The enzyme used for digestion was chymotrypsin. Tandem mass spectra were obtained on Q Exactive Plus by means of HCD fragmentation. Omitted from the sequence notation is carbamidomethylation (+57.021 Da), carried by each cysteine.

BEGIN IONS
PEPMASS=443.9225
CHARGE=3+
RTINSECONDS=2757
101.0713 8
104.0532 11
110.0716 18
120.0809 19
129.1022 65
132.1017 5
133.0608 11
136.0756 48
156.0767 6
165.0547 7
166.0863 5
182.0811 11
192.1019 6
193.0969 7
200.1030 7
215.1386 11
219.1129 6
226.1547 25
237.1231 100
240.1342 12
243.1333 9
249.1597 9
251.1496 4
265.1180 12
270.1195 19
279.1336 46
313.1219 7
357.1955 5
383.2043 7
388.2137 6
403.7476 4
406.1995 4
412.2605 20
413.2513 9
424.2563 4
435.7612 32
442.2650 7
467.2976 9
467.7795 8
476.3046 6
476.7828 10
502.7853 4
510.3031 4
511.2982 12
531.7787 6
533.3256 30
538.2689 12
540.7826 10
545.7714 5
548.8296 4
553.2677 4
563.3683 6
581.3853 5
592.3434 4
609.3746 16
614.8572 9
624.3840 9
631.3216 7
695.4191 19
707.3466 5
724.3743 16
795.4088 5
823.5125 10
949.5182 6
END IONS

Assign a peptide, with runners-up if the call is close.
TYLEKAIKIHN
Probability: 0.99

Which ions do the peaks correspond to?
237.1231	a(2)
136.0756	immonium Y
533.3256	y(9) 2+
412.2605	y(7) 2+
270.1195	y(2)
695.4191	y(6)
110.0716	immonium H
265.1180	b(2)
511.2982	y(4)
215.1386	LE-CO internal
133.0608	y(1)
476.7828	y(8) 2+
823.5125	y(7)
614.8572	y(10) 2+
624.3840	y(5)
243.1333	LE internal
467.7795	y(8)-H2O 2+
383.2043	y(3)
442.2650	LEKA internal
251.1496	IH internal
403.7476	y(7)-NH3 2+
406.1995	YLE internal